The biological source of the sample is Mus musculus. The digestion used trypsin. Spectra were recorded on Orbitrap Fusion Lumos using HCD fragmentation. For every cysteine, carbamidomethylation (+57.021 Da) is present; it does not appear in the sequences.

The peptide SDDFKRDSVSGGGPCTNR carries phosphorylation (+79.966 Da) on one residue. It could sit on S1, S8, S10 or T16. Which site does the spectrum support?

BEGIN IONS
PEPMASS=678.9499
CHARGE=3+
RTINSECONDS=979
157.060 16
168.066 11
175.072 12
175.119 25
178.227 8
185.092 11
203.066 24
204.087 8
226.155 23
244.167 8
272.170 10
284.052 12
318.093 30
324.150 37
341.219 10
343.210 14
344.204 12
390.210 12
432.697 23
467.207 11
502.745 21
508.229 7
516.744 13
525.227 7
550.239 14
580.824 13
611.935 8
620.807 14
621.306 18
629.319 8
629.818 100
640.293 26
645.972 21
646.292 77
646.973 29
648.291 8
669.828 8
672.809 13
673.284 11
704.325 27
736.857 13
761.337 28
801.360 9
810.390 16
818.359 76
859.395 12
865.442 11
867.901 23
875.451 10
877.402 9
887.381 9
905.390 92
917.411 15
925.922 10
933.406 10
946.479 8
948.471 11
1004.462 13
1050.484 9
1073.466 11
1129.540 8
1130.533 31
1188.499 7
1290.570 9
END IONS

A modification at S8 accounts for y9 at 905.390 and y10 at 1004.462, whereas one at S10 does not. The ion evidence from b2 at 203.066, b3 at 318.093 and b7++ at 432.697 matches a modified S8 and not a modification on S1. The site that agrees with y5++ at 324.150, y8 at 818.359 and y9 at 905.390 is S8 and not T16. The modification is placed on S8, which gives SDDFKRDS[Phospho]VSGGGPCTNR.

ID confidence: 99%
Assignments: y1 +R 175.119 | y3 +TN 390.210 | y4 +C 550.239 | y5++ +P 324.150 | y7 +GG 761.337 | y8 +G 818.359 | y9 +S 905.390 | y10 +V 1004.462 | b2 +SD 203.066 | b3 +D 318.093 | b7++ 432.697 | y9-H2O 887.381 | y12-H3PO4 1188.499 | y13-H3PO4++ 672.809 | y14-H3PO4++ 736.857 | y15-H3PO4++ 810.390 | y16-H3PO4++ 867.901 | b8-H3PO4 933.406 | b8-H3PO4++ 467.207 | b9-H3PO4++ 516.744 | b13-H3PO4 1290.570 | a2 175.072 | precursor-H3PO4+++ 646.292